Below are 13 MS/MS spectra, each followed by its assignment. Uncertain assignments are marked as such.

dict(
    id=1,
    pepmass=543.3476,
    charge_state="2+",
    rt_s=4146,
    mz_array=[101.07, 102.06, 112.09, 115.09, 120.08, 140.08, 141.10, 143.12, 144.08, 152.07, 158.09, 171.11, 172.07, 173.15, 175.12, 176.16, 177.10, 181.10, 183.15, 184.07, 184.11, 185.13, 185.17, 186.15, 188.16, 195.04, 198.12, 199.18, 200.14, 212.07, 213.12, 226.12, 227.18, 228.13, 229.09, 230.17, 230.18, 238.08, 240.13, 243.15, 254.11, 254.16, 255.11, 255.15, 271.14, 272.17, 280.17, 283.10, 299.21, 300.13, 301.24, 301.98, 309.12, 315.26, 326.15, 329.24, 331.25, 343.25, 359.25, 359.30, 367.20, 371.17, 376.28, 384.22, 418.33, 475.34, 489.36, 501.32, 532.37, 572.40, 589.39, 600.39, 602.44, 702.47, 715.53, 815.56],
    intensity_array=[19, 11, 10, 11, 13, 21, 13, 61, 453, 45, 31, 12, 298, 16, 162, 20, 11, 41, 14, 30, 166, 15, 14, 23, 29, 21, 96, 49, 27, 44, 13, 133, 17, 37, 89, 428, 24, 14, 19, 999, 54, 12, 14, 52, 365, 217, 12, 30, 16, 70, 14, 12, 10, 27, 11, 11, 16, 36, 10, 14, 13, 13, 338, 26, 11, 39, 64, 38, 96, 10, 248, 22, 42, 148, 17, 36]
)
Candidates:
1) NNAALILK[TMT6plex] - 80%
2) another sequence or form - 20%
Neutral mass: 1084.681 Da
Fragment matches:
  376.28 y(1)
  489.36 y(2)
  602.44 y(3)
  715.53 y(4)
  229.09 b(2)
  300.13 b(3)
  371.17 b(4)
  359.25 y(1)-NH3
  212.07 b(2)-NH3
  283.10 b(3)-NH3
  230.17 intact tag

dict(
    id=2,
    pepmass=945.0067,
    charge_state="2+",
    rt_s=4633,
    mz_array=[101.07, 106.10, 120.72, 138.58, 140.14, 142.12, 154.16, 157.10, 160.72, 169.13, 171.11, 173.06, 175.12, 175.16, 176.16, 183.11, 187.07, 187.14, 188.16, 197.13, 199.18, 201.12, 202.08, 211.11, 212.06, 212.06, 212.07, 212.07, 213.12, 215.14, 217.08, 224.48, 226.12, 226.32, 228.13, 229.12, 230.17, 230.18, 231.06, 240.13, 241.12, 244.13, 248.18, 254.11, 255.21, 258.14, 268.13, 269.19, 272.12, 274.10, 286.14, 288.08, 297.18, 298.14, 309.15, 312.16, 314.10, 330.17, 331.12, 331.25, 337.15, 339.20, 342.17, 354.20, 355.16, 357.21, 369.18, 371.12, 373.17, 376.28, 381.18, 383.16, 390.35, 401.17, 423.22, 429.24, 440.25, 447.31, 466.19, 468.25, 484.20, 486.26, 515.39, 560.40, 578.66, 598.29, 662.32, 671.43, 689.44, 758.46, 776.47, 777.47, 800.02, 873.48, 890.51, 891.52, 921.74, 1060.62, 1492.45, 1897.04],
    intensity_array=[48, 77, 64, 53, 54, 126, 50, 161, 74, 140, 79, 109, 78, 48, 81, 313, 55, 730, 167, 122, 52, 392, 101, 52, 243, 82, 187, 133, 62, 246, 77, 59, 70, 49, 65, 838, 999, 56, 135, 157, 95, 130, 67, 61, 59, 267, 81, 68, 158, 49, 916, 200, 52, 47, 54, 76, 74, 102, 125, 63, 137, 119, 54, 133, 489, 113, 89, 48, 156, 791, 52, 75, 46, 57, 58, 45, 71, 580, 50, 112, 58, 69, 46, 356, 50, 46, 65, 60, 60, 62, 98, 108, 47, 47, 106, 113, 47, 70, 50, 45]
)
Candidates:
1) IDGVTLDDGLNSELAK[TMT6plex] - 99%
Modifications: a TMT 6/10/11-plex tag on K16
Calculated mass: 1887.9992 Da
Intensity explained: 49%
Bonds covered: 10 of 15
Protein match: Probable elongation factor 1-delta (eEF1delta, Q9VL18)
Species: Drosophila melanogaster
Neutral mass: 1887.999 Da
Fragment matches:
  376.28 y(1)
  447.31 y(2)
  560.40 y(3)
  689.44 y(4)
  776.47 y(5)
  890.51 y(6)
  1060.62 y(8)
  229.12 b(2)
  286.14 b(3)
  486.26 b(5)
  671.43 y(4)-H2O
  758.46 y(5)-H2O
  873.48 y(6)-NH3
  211.11 b(2)-H2O
  268.13 b(3)-H2O
  468.25 b(5)-H2O
  201.12 a(2)
  258.14 a(3)
  272.12 internal DGV
  288.08 internal DDG
  312.16 internal TLD-H2O
  330.17 internal TLD
  331.12 internal NSE
  373.17 internal DGVT
  401.17 internal LDDG
  429.24 internal VTLD
  230.17 intact tag
  891.52 y(6) isotope

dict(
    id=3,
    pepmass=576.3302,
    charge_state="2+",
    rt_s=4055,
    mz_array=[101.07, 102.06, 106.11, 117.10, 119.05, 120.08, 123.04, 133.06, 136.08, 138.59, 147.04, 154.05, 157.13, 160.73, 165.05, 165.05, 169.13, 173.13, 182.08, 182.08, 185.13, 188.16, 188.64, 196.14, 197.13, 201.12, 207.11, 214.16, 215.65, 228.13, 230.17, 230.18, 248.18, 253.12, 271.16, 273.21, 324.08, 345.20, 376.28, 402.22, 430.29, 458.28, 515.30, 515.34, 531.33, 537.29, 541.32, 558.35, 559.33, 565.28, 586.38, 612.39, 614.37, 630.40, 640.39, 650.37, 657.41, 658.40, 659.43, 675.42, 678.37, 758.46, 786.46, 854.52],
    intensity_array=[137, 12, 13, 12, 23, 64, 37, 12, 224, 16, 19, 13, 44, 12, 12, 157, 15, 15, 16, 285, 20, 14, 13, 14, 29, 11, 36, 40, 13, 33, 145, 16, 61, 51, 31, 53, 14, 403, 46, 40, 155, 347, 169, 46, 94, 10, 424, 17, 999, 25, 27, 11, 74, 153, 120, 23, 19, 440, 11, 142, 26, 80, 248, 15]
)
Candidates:
1) [TMT6plex]-DITVQIAY - 99%
Modifications: a TMT 6/10/11-plex tag on the N-terminus
Calculated mass: 1150.6437 Da
Intensity explained: 75%
Bonds covered: 7 of 7
Neutral mass: 1150.646 Da
Fragment matches:
  182.08 y(1)
  253.12 y(2)
  345.20 b(1)
  458.28 b(2)
  559.33 b(3)
  658.40 b(4)
  786.46 b(5)
  541.32 b(3)-H2O
  640.39 b(4)-H2O
  430.29 a(2)
  531.33 a(3)
  630.40 a(4)
  758.46 a(5)
  157.13 internal IA-CO
  173.13 internal TV-CO
  185.13 internal IA
  201.12 internal TV
  228.13 internal VQ
  101.07 immonium Q
  136.08 immonium Y
  230.17 intact tag

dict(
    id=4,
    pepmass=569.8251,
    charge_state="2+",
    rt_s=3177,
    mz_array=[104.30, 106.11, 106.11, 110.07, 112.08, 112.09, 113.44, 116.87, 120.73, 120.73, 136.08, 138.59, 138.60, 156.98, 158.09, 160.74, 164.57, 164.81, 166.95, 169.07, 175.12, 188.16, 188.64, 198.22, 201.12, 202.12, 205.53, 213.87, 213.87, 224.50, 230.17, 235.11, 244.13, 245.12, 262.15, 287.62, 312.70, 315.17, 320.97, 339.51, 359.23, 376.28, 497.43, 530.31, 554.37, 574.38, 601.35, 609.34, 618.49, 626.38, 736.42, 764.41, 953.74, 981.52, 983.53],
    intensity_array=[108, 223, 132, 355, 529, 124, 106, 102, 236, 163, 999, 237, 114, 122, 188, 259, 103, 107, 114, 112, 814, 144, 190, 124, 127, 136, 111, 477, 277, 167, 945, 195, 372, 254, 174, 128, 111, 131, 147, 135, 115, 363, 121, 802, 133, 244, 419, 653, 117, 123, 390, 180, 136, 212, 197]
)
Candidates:
1) [TMT6plex]-KGDAYLSR - 40%
2) K[TMT6plex]GDAYLSR - 30%
3) another sequence or form - 30%
These differ only in where the modification sits.
Neutral mass: 1137.636 Da
Fragment matches, assuming the first:
  175.12 y(1)
  262.15 y(2)
  609.34 y(5)
  530.31 b(3)
  601.35 b(4)
  764.41 b(5)
  158.09 y(1)-NH3
  245.12 y(2)-NH3
  736.42 a(5)
  112.09 immonium R-NH3
  136.08 immonium Y
  230.17 intact tag

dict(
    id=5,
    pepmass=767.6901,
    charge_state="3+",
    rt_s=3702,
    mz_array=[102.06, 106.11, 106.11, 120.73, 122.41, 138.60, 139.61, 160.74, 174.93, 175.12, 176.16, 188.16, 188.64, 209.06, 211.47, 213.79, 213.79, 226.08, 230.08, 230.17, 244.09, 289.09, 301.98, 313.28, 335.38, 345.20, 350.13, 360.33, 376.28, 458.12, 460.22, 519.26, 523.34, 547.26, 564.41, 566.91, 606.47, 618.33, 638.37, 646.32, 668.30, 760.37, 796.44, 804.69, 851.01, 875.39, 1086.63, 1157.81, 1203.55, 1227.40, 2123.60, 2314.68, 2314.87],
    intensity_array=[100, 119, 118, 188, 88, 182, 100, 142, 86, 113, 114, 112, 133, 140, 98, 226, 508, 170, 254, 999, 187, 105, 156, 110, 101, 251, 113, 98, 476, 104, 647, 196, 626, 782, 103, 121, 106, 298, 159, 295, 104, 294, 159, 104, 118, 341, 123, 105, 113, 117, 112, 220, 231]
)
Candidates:
1) [TMT6plex]-DDSVNDQNEGSN[Deamidated]GTDFK[TMT6plex] - 65%
2) [TMT6plex]-DDSVNDQN[Deamidated]EGSNGTDFK[TMT6plex] - 20%
3) another sequence or form - 15%
Protein match: Probable protein phosphatase CG10417 (CG10417, Q7K4Q5)
Species: Drosophila melanogaster
Neutral mass: 2300.048 Da
Fragment matches, assuming the first:
  376.28 y(1)
  188.64 y(1)^2+
  523.34 y(2)
  638.37 y(3)
  796.44 y(5)
  345.20 b(1)
  460.22 b(2)
  547.26 b(3)
  646.32 b(4)
  760.37 b(5)
  875.39 b(6)
  519.26 a(3)
  618.33 a(4)
  102.06 immonium E
  230.17 intact tag

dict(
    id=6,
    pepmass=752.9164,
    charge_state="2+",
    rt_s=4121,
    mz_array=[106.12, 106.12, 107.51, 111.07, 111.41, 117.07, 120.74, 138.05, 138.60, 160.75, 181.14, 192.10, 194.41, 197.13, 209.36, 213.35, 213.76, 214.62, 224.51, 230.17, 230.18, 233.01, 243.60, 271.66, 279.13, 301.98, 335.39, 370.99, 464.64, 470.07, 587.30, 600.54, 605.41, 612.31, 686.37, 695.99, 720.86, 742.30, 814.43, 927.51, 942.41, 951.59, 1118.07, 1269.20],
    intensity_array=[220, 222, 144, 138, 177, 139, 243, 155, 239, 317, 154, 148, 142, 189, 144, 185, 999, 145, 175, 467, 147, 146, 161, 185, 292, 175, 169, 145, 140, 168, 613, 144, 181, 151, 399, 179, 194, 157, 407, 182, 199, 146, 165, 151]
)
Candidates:
1) [TMT6plex]-ENNVQISVLPY - 95%
Modifications: a TMT 6/10/11-plex tag on the N-terminus
Calculated mass: 1503.8136 Da
Intensity explained: 24%
Bonds covered: 5 of 10
Protein match: Xaa-Pro aminopeptidase ApepP (ApepP, Q9VJG0)
Species: Drosophila melanogaster
Neutral mass: 1503.818 Da
Fragment matches:
  279.13 y(2)
  587.30 b(3)
  686.37 b(4)
  814.43 b(5)
  927.51 b(6)
  230.17 intact tag

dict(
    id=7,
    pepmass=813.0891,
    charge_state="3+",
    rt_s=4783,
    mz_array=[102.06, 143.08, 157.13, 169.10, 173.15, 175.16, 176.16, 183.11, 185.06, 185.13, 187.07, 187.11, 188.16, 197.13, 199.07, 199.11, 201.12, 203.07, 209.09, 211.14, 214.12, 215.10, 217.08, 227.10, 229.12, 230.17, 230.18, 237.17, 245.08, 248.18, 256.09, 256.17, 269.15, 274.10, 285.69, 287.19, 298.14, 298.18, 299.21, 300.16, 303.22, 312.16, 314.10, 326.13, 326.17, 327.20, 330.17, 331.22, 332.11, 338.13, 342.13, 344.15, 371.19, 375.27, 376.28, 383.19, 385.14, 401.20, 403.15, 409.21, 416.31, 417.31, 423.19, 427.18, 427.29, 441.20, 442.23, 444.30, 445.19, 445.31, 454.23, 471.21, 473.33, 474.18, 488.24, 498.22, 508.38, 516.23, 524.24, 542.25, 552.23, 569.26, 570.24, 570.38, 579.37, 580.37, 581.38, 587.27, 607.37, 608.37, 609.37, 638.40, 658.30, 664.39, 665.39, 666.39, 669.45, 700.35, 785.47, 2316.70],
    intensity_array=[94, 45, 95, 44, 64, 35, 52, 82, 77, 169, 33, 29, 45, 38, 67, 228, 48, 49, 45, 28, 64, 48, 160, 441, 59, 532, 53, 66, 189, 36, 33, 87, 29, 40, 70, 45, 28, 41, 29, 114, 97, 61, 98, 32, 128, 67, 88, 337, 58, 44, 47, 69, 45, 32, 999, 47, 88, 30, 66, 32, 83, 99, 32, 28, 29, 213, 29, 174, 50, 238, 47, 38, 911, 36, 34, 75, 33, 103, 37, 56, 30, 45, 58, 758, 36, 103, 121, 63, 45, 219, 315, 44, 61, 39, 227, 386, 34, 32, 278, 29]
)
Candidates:
1) LADSEIAAALDEPEVDEVPPK[TMT6plex] - 50%
2) LADSEAIAALDEPEVDEVPPK[TMT6plex] - 40%
The order of two neighbouring residues is in doubt.
Neutral mass: 2436.245 Da
Fragment matches, assuming the first:
  376.28 y(1)
  473.33 y(2)
  237.17 y(2)^2+
  570.38 y(3)
  285.69 y(3)^2+
  669.45 y(4)
  185.13 b(2)
  300.16 b(3)
  516.23 b(5)
  700.35 b(7)
  498.22 b(5)-H2O
  157.13 a(2)
  488.24 a(5)
  214.12 internal AAA
  256.09 internal ADS-H2O
  256.17 internal IAA
  274.10 internal ADS
  312.16 internal SEI-H2O
  314.10 internal DSE-H2O
  326.13 internal EVD-H2O
  326.17 internal PEV
  327.20 internal IAAA
  330.17 internal SEI
  332.11 internal DSE
  342.13 internal DEP
  344.15 internal EVD
  371.19 internal AALD
  401.20 internal SEIA
  403.15 internal ADSE
  441.20 internal PEVD
  445.19 internal DSEI
  570.24 internal PEVDE
  102.06 immonium E
  230.17 intact tag

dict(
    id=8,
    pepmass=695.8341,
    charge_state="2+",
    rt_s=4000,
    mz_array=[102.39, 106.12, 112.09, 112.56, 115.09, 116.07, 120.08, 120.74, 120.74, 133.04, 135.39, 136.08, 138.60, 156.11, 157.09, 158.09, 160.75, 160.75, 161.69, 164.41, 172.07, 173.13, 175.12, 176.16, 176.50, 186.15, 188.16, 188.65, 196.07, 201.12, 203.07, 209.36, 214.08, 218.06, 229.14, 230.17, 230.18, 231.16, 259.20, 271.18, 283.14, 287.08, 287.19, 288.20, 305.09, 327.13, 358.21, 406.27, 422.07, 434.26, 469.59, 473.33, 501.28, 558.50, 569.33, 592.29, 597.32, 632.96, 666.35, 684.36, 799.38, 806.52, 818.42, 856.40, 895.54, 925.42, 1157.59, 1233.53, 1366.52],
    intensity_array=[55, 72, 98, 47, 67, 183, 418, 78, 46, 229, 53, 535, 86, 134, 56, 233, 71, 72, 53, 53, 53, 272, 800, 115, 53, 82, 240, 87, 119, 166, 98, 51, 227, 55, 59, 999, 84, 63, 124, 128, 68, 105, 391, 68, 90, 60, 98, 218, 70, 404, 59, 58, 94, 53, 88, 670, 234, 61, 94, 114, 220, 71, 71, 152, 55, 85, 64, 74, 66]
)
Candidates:
1) [TMT6plex]-GFYSDGC[Carbamidomethyl]SIR - 99%
Modifications: a TMT 6/10/11-plex tag on the N-terminus and carbamidomethylation on C7
Calculated mass: 1389.6550 Da
Intensity explained: 68%
Bonds covered: 8 of 9
Protein match: Bifunctional lysine-specific demethylase and histidyl-hydroxylase NO66 (NO66, Q7K4H4)
Species: Drosophila melanogaster
Neutral mass: 1389.654 Da
Fragment matches:
  175.12 y(1)
  288.20 y(2)
  592.29 y(5)
  287.19 b(1)
  434.26 b(2)
  597.32 b(3)
  684.36 b(4)
  799.38 b(5)
  856.40 b(6)
  158.09 y(1)-NH3
  271.18 y(2)-NH3
  358.21 y(3)-NH3
  666.35 b(4)-H2O
  259.20 a(1)
  406.27 a(2)
  569.33 a(3)
  173.13 internal SI-CO
  201.12 internal SI
  203.07 internal SD
  218.06 internal GC[Carbamidomethyl]
  287.08 internal GC[Carbamidomethyl]S-H2O
  305.09 internal GC[Carbamidomethyl]S
  112.09 immonium R-NH3
  120.08 immonium F
  133.04 immonium C(cam)
  136.08 immonium Y
  230.17 intact tag

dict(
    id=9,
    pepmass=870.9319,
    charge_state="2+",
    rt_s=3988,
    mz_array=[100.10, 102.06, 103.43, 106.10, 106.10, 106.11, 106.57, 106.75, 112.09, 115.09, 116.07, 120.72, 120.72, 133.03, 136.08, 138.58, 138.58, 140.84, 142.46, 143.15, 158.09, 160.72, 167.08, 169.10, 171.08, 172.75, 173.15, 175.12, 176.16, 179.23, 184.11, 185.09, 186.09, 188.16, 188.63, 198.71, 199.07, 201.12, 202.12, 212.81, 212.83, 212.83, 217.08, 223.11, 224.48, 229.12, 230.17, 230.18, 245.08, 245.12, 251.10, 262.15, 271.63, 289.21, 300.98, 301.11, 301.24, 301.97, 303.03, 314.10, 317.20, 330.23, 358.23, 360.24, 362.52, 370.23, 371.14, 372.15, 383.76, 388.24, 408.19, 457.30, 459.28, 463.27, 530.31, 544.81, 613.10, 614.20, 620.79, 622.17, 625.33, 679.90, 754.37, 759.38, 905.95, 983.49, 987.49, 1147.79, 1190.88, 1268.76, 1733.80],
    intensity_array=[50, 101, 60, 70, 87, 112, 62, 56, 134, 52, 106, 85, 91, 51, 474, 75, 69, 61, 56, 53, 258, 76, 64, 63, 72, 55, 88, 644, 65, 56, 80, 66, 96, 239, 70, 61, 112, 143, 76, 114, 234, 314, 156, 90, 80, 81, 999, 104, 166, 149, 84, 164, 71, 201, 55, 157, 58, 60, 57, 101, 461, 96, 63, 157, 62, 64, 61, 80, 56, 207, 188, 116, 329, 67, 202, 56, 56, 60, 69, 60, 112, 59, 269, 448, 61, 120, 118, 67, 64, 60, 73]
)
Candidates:
1) [TMT6plex]-SAAAGGDIDESLYSR - 99%
Modifications: a TMT 6/10/11-plex tag on the N-terminus
Calculated mass: 1739.8529 Da
Intensity explained: 51%
Bonds covered: 9 of 14
Protein match: E1 ubiquitin-activating enzyme (Uba1, Q8T0L3)
Species: Drosophila melanogaster
Neutral mass: 1739.849 Da
Fragment matches:
  175.12 y(1)
  262.15 y(2)
  625.33 y(5)
  754.37 y(6)
  317.20 b(1)
  388.24 b(2)
  459.28 b(3)
  530.31 b(4)
  759.38 b(7)
  987.49 b(9)
  158.09 y(1)-NH3
  245.12 y(2)-NH3
  408.19 y(3)-NH3
  370.23 b(2)-H2O
  289.21 a(1)
  360.24 a(2)
  186.09 internal AGG
  301.11 internal AGGD
  102.06 immonium E
  112.09 immonium R-NH3
  136.08 immonium Y
  230.17 intact tag

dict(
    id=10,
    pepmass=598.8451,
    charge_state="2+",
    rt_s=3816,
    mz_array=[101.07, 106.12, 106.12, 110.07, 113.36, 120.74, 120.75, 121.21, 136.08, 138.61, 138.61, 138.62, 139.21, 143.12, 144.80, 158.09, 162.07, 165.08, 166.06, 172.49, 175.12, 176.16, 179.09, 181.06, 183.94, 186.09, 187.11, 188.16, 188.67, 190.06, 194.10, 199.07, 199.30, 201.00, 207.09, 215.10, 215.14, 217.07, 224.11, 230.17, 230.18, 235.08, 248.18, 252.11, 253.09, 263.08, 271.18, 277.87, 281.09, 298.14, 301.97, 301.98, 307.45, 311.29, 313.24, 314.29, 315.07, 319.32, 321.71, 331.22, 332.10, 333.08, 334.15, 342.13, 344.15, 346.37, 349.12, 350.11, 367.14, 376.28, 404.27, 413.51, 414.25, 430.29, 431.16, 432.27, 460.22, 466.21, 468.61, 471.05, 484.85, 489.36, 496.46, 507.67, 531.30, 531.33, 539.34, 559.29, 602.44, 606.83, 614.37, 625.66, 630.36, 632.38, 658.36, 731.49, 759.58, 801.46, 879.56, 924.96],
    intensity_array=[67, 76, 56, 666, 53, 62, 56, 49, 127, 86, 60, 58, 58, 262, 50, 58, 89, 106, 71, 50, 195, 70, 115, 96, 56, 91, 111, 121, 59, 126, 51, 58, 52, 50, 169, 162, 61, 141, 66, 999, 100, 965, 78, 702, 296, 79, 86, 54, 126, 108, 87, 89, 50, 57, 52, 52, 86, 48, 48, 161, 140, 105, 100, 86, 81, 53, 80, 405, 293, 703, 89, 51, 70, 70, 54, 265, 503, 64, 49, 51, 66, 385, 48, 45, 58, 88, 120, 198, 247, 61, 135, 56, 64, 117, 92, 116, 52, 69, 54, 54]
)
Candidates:
1) NHDVELLK[TMT6plex] - 99%
Modifications: a TMT 6/10/11-plex tag on K8
Calculated mass: 1195.6764 Da
Intensity explained: 42%
Bonds covered: 6 of 7
Protein match: GEO10739p1 (CG13381, Q4V604)
Species: Drosophila melanogaster
Neutral mass: 1195.676 Da
Fragment matches:
  376.28 y(1)
  489.36 y(2)
  602.44 y(3)
  731.49 y(4)
  252.11 b(2)
  367.14 b(3)
  466.21 b(4)
  235.08 b(2)-NH3
  349.12 b(3)-H2O
  350.11 b(3)-NH3
  224.11 a(2)
  344.15 internal DVE
  110.07 immonium H
  230.17 intact tag

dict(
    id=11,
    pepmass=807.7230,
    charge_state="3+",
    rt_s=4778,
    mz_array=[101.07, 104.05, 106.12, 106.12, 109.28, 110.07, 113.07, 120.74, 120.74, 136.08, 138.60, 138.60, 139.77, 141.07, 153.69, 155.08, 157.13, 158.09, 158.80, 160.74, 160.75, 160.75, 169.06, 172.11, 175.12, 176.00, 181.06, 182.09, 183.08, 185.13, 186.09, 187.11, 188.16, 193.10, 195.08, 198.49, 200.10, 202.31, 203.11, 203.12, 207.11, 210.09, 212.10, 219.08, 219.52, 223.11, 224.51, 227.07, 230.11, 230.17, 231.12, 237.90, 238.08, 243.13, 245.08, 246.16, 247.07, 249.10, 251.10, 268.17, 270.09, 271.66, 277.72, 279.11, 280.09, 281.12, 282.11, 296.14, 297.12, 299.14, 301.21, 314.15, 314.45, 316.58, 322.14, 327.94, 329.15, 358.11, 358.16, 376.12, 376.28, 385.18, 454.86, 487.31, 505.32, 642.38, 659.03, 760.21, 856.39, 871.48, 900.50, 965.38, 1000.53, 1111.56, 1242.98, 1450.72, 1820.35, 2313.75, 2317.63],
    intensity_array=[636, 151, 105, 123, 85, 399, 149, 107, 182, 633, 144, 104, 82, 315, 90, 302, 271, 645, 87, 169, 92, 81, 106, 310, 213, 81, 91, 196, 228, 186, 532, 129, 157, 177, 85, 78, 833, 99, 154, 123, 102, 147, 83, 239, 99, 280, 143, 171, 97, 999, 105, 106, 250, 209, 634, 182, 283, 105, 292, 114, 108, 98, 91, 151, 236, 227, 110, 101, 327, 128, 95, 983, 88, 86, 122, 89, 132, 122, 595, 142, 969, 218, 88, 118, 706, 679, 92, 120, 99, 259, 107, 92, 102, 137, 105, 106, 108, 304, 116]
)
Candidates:
1) NAQAIEDMVSYAQETQHEK[TMT6plex] - 90%
Modifications: a TMT 6/10/11-plex tag on K19
Calculated mass: 2420.1481 Da
Intensity explained: 45%
Bonds covered: 8 of 18
Protein match: 26S proteasome non-ATPase regulatory subunit 1 (Rpn2, Q9V3P6)
Species: Drosophila melanogaster
Neutral mass: 2420.147 Da
Fragment matches:
  376.28 y(1)
  505.32 y(2)
  642.38 y(3)
  871.48 y(5)
  1000.53 y(6)
  186.09 b(2)
  314.15 b(3)
  385.18 b(4)
  487.31 y(2)-H2O
  1111.56 y(7)-NH3
  169.06 b(2)-NH3
  296.14 b(3)-H2O
  297.12 b(3)-NH3
  158.09 a(2)
  322.14 internal SYA
  329.15 internal AQE
  358.11 internal EDM-H2O
  358.16 internal IED
  376.12 internal EDM
  101.07 immonium Q
  104.05 immonium M
  110.07 immonium H
  136.08 immonium Y
  230.17 intact tag

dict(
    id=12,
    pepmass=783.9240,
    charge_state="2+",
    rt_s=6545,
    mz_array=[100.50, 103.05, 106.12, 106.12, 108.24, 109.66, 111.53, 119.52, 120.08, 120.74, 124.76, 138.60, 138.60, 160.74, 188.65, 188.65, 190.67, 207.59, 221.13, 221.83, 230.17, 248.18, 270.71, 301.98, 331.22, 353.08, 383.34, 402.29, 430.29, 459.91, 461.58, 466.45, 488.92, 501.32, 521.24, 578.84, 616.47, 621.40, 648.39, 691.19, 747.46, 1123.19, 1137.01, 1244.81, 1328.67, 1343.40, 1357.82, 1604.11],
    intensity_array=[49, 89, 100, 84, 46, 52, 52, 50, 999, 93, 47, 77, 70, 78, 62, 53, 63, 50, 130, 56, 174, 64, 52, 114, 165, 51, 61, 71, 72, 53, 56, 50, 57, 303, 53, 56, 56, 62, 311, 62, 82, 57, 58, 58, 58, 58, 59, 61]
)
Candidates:
1) [TMT6plex]-TVAFVSTFATFF - 55%
2) another sequence or form - 45%
Neutral mass: 1565.833 Da
Fragment matches:
  331.22 b(1)
  430.29 b(2)
  501.32 b(3)
  648.39 b(4)
  747.46 b(5)
  402.29 a(2)
  120.08 immonium F
  230.17 intact tag

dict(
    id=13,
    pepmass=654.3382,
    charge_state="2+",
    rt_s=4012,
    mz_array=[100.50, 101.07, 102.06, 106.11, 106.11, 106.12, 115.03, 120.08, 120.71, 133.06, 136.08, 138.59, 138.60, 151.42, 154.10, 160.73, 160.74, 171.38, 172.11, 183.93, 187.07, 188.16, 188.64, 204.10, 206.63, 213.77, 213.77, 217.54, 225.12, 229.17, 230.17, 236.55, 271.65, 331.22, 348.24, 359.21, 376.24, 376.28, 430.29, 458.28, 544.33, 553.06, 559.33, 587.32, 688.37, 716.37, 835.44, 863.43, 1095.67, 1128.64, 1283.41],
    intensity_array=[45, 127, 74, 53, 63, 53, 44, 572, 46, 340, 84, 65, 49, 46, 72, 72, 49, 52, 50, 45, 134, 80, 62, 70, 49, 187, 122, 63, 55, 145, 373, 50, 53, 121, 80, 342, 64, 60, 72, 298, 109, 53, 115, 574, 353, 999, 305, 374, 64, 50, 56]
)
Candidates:
1) [TMT6plex]-EVEEFLQAN - 99%
Modifications: a TMT 6/10/11-plex tag on the N-terminus
Calculated mass: 1306.6608 Da
Intensity explained: 70%
Bonds covered: 7 of 8
Neutral mass: 1306.662 Da
Fragment matches:
  133.06 y(1)
  204.10 y(2)
  359.21 b(1)
  458.28 b(2)
  587.32 b(3)
  716.37 b(4)
  863.43 b(5)
  187.07 y(2)-NH3
  331.22 a(1)
  430.29 a(2)
  559.33 a(3)
  688.37 a(4)
  835.44 a(5)
  101.07 immonium Q
  102.06 immonium E
  120.08 immonium F
  230.17 intact tag

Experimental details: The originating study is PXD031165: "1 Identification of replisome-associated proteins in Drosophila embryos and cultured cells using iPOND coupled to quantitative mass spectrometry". The origin of the sample is Drosophila melanogaster. Proteins were subjected to digestion with trypsin. The data were collected using HCD fragmentation.